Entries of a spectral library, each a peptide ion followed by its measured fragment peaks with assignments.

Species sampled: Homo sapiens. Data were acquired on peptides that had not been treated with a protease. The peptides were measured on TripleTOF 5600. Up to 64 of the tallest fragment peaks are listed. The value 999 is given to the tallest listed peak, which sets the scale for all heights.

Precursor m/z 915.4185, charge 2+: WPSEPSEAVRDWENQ
1330.605;999 [y11]
1829.791;635 [parent]
1330.592;604
1330.637;569
1330.628;461
1330.664;426
1330.566;391
1330.673;391
1017.491;356
1330.653;286
1330.691;283
822.378;277 [y14^2]
1330.579;248
1829.933;240
1829.962;236
1017.481;229 [y8]
1828.869;221
1390.685;213
308.134;184
1146.511;167 [y9]
308.142;155
256.136;148
1312.567;141 [y11-H2O]
2659.051;140
2465.119;135
623.304;135
1312.628;133
1285.645;131
1330.521;127
906.416;125 [parent-H2O^2]
477.184;124
296.123;123
1156.554;122
256.144;121 [a2]
1890.793;120
568.123;117
1117.505;115
582.279;112
1184.532;111
465.175;111
1553.786;111
159.093;110 [imm(W)]
371.173;109 [b3]
170.060;108
1459.668;108 [y12]
1459.676;108
157.093;107
1400.598;107
1390.638;106
1766.781;106
483.200;104
1303.596;104
1233.532;102 [y10]
1202.555;101
847.358;101 [y6]
1146.527;100
856.413;99
1105.564;99
371.195;99
1070.490;98
1070.532;98
354.134;97
1017.440;97
1017.464;97
Reliability: 99%

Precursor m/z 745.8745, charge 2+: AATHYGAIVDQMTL
785.405;999
1489.788;902
785.420;614
884.471;603
1127.571;586
785.374;577
672.324;492
1489.826;485
672.303;476
785.396;463 [b8]
1127.546;443 [b11]
999.522;413
672.315;394 [b7]
1287.611;357
672.332;346
1258.607;344 [b12]
1127.534;338
244.093;298
227.100;293
759.443;290
1263.699;287
1258.639;279
601.280;277 [b6]
1127.524;277
672.288;264
884.454;264
1737.873;257
441.153;257
767.395;250 [b8-H2O]
1003.521;249
672.340;248
476.275;241
884.443;237
544.257;234 [b5]
476.204;229
2515.247;227
999.465;214
999.507;214 [b10]
265.115;214
1341.604;213 [b13-H2O]
785.413;206
601.308;203
785.385;201
783.352;201
393.183;201
680.337;195 [b13^2]
199.107;192
1123.607;192
1687.974;191
465.276;183
453.206;182
429.192;180
129.100;179
1287.584;179
516.249;178
913.419;178
1319.498;175
1145.515;167
1127.600;166
1016.504;161
1016.521;161
884.463;161 [b9]
802.342;159
940.569;158
Reliability: 99%

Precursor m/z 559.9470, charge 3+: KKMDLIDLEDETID
1431.714;999 [b12]
1431.676;428
772.913;421
716.342;384
707.348;360 [b12-H2O^2]
1676.964;346
716.372;313
707.363;307
716.364;283 [b12^2]
1431.772;279
1544.840;255
772.893;236 [b13^2]
772.902;236
1413.678;210 [b12-H2O]
1544.856;192
1201.624;186 [b10]
729.439;180 [b6]
201.117;171
783.326;171
1676.879;169
1086.578;165 [b9]
257.202;155 [b2]
1318.577;154
1118.506;141
267.077;136
1086.571;134
844.467;134 [b7]
267.072;134
616.352;133 [b5]
844.485;131
1330.655;128 [b11]
1300.691;127
616.370;125
1330.691;120
783.374;118
826.441;117 [b7-H2O]
1544.716;116
1544.754;116 [b13]
1318.613;114
731.381;113
201.129;112
267.086;112
683.414;110
1201.649;108
1201.683;108
921.510;107
1881.038;102
1175.576;101 [y10]
1085.500;101
1085.566;101
1074.561;100
1118.286;98
1086.617;97
1067.510;96
1526.768;94 [b13-H2O]
486.247;93 [b4-NH3]
957.522;93 [b8]
1459.538;92
1118.589;91
1118.640;91
929.543;90 [a8]
892.506;89
1317.795;89
120.083;89
Reliability: 99%